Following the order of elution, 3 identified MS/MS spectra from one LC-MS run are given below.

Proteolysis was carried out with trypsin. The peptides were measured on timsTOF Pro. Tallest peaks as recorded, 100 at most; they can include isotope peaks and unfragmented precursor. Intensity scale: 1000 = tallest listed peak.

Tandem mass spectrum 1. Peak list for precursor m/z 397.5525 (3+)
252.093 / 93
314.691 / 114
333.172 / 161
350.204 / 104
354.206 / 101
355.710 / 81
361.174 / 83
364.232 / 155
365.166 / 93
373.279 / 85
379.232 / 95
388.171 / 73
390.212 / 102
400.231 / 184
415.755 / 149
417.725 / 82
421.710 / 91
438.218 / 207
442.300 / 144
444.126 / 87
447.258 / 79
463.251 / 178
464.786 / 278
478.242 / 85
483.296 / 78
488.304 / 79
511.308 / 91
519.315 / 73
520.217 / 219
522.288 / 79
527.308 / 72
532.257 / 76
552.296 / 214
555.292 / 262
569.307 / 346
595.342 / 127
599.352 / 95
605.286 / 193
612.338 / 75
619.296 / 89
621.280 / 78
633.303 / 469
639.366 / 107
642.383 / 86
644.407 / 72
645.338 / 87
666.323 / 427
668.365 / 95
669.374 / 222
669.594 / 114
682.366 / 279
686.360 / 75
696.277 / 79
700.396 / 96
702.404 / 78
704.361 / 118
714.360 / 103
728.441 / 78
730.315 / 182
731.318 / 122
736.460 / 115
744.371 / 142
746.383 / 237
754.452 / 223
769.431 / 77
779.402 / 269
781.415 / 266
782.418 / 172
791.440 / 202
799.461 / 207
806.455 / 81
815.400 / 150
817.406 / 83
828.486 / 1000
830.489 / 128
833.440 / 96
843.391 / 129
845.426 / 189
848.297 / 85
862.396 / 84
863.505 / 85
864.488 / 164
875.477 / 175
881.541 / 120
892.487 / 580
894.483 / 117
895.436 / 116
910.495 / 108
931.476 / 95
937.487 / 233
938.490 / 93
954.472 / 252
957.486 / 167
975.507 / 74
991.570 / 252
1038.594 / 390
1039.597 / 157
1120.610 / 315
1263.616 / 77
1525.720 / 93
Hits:
- AQVTM(+15.99)RDLLK [0.90]
Elemental formula: C50H91N15O16S | Mass error: -11.1 ppm | Explained intensity: 13% | Measured neutral mass: 1189.636 Da | Residues whose order the peaks leave open: A1-V3, L8-K10
Peak annotations: y3 (373.279) | y4 (488.304) | y5 (644.407) | y6 (791.440) | y7-CH4SO (828.486) | y7 (892.487)

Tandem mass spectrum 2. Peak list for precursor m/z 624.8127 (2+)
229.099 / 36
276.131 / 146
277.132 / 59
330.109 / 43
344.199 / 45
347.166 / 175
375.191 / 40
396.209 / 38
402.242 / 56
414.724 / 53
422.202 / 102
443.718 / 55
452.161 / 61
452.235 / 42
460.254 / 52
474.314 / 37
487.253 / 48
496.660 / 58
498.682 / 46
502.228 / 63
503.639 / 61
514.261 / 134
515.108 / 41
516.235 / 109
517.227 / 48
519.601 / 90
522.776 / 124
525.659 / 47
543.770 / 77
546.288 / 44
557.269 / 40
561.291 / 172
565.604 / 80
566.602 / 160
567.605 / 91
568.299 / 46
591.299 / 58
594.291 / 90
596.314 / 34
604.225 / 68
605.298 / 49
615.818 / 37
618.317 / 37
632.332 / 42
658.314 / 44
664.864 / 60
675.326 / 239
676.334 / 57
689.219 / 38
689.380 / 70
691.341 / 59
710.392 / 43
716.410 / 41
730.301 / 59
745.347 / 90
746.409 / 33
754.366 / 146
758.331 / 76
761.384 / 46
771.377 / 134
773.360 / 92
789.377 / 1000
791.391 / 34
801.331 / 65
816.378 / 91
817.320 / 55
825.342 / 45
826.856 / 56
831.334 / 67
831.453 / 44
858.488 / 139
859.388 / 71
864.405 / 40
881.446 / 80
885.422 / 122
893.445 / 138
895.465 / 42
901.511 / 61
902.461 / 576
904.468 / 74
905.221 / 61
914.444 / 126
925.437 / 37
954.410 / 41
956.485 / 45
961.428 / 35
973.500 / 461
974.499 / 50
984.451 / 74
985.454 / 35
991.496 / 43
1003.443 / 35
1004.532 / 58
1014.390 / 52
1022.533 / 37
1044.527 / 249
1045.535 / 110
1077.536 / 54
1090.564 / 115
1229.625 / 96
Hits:
- GFAAINNDGTLR [0.99]
Elemental formula: C53H85N17O18 | Mass error: -12.0 ppm | Explained intensity: 46% | Measured neutral mass: 1247.611 Da | Residues whose order the peaks leave open: D8-T10, L11-R12
Peak annotations: b3 (276.131) | b3+i (277.132) | b4 (347.166) | b5 (460.254) | y9²⁺ (487.253) | y10-NH3²⁺ (514.261) | y10²⁺ (522.776) | b6-NH3 (557.269) | y5 (561.291) | y11²⁺ (596.314) | parent-H2O²⁺ (615.818) | y6-NH3 (658.314) | y6 (675.326) | y6+i (676.334) | y7-H2O (771.377) | y7 (789.377) | y8-NH3 (885.422) | y8 (902.461) | y9-NH3 (956.485) | b10 (961.428) | y9 (973.500) | y9+i (974.499) | y10 (1044.527) | y10+i (1045.535)

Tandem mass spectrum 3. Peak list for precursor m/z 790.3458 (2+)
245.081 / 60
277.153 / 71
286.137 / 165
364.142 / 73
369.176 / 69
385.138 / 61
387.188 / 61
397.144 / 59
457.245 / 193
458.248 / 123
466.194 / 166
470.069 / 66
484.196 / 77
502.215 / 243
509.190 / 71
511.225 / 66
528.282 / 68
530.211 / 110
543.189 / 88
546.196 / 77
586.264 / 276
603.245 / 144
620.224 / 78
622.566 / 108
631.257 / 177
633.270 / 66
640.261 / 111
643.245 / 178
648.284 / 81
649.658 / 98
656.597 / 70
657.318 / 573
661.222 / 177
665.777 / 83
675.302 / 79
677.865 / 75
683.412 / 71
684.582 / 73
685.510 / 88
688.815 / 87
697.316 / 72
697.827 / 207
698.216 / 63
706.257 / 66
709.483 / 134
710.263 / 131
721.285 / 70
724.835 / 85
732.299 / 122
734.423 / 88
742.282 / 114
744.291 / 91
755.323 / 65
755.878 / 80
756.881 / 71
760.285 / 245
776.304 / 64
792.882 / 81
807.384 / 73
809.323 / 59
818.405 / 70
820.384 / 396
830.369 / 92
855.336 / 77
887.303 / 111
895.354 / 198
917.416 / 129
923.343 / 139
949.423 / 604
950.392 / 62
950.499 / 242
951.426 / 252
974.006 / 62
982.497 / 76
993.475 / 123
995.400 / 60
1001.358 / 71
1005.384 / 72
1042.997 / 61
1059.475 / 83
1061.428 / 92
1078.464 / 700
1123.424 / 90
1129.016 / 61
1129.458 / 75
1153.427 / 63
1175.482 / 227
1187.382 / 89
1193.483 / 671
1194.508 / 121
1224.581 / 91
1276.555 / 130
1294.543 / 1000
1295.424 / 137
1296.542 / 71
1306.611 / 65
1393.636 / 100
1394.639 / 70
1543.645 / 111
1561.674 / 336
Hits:
- ADVTDEEYAEFYK [0.99]
Elemental formula: C71H98N14O27 | Mass error: +2.8 ppm | Explained intensity: 46% | Measured neutral mass: 1578.677 Da | Residues whose order the peaks leave open: A1-D2, A9-E10, F11-K13
Peak annotations: b3 (286.137) | b4-H2O (369.176) | b4 (387.188) | y3 (457.245) | y3+i (458.248) | b5-H2O (484.196) | b5 (502.215) | b6 (631.257) | y5 (657.318) | y11²⁺ (697.316) | a7 (732.299) | b7-H2O (742.282) | b7 (760.285) | y6 (820.384) | b8 (923.343) | y7 (949.423) | y8-NH3 (1061.428) | y8 (1078.464) | b10 (1123.424) | y9-H2O (1175.482) | y9 (1193.483) | y10-H2O (1276.555) | y10 (1294.543) | y11 (1393.636) | y11+i (1394.639)